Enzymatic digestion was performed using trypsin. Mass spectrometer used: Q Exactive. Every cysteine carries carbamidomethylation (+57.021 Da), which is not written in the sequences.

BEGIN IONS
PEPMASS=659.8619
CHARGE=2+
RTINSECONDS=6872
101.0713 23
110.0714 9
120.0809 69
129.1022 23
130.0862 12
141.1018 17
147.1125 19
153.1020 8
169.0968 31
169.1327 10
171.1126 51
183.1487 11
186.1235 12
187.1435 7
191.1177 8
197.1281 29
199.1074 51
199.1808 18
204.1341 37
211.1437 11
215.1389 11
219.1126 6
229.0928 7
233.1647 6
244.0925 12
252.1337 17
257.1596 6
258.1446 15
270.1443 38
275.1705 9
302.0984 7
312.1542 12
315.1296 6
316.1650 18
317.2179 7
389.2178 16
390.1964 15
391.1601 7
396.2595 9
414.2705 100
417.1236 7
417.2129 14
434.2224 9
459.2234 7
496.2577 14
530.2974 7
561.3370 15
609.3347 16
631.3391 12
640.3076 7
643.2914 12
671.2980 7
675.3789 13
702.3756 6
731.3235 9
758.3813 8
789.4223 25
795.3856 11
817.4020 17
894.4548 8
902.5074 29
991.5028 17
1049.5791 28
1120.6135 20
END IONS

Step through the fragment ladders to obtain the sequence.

Taking the precursor at m/z 659.8619 with its charge of 2+, we get a neutral mass of 1317.709 Da.

Here is the y series, read from the C-terminus and starting from water plus a proton (19.018):
y1 147.1125: +128.0947 = K
y2 204.1341: +57.0216 = G
y3 317.2179: +113.0838 = L/I
y4 414.2705: +97.0526 = P
y5 561.3370: +147.0665 = F
y6 675.3789: +114.0419 = N
y7 789.4223: +114.0434 = N
y8 902.5074: +113.0851 = L/I
y9 1049.5791: +147.0717 = F
y10 1120.6135: +71.0344 = A
Step from the final y ion to the whole peptide (MH+): 198.10 = a gap, perhaps P + T

Take a proton (1.007) as the start and read the b series from the N-terminus:
b2 199.1074: +198.1001 = a gap, perhaps P + T
b3 270.1443: +71.0369 = A
b4 417.2129: +147.0686 = F
b5 530.2974: +113.0845 = L/I
b7 758.3813: +228.0839 = a gap, perhaps M + P, or N + N

Combined: <198.1001>AFLNNFPLGK. These steps give only the mass of each gap. Leu and Ile weigh the same, so both are written L.

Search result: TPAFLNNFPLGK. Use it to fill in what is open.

The gap of 198.1001 is TP, calculated 198.100.
Total: 1317.708 Da calculated, 1317.709 Da from the precursor.

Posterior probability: 99%
What each peak is: imm(F) at 120.0809 | y1-H2O at 129.1022 | y1-NH3 at 130.0862 | internal PA-CO at 141.1018 | y1 at 147.1125 | internal PA at 169.0968 | a2 at 171.1126 | internal PL-CO at 183.1487 | y2-H2O at 186.1235 | internal AF-CO at 191.1177 | b2 at 199.1074 | y2 at 204.1341 | internal PL at 211.1437 | internal AF at 219.1126 | internal NN at 229.0928 | b3-H2O at 252.1337 | b3 at 270.1443 | internal PAF at 316.1650 | y3 at 317.2179 | a4 at 389.2178 | y4-H2O at 396.2595 | y4 at 414.2705 | b4 at 417.2129 | b5 at 530.2974 | y5 at 561.3370 | y11++ at 609.3347 | y6 at 675.3789 | b7 at 758.3813 | y7 at 789.4223 | y8 at 902.5074 | y9 at 1049.5791 | y10 at 1120.6135